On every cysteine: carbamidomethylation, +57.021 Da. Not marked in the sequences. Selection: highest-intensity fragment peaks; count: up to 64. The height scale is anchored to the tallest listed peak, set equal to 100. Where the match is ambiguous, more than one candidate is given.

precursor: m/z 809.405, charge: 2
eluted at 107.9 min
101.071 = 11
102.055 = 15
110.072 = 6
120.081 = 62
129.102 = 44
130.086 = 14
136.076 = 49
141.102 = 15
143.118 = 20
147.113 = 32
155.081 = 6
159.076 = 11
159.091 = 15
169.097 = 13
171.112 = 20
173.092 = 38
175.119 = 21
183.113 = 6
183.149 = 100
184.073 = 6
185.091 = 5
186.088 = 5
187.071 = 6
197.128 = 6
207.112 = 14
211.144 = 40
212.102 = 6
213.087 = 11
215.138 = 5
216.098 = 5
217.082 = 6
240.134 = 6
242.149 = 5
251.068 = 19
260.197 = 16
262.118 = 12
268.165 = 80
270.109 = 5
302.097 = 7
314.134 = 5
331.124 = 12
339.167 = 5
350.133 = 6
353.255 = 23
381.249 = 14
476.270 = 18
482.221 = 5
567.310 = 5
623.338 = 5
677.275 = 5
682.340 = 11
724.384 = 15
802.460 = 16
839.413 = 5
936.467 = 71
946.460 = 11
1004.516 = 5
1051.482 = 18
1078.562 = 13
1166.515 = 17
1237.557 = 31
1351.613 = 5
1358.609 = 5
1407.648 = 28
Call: PLGLADDPDTFSELK [0.99]
Modifications: none
Elemental formula: C72H112N16O26
Cleavages seen: 12 of 14
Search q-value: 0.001
Observed mass: 1616.795 Da
Order taken from the database: P1-L2, S12-E13
Ion assignments: y1+ (147.113), y2+ (260.197), y4+ (476.270), y5+ (623.338), y6+ (724.384), y7+ (839.413), y8+ (936.467), y9+ (1051.482), y10+ (1166.515), y11+ (1237.557), y13+ (1407.648), b2+ (211.144), b3+ (268.165), b4+ (381.249), b6+ (567.310), b7+ (682.340), b13+ (1358.609), y1-H2O+ (129.102), y1-NH3+ (130.086), a2+ (183.149), a4+ (353.255), int. LG-CO (143.118), int. AD-CO (159.076), int. LG (171.112), int. DP-CO (185.091), int. AD (187.071), int. DP (213.087), int. DT (217.082), int. GLA (242.149), int. ADD (302.097), int. PDT (314.134), int. PDTFSE (677.275), imm. E (102.055), imm. F (120.081)

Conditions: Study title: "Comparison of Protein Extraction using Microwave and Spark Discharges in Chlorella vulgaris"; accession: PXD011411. Material from Chlorella vulgaris was analysed. Conditions of this sample: material: whole cells; treatment: spark discharge; extract: pellet; time: directly processed. Proteolysis was carried out with trypsin. Fragmentation by HCD; spectra measured on Q Exactive.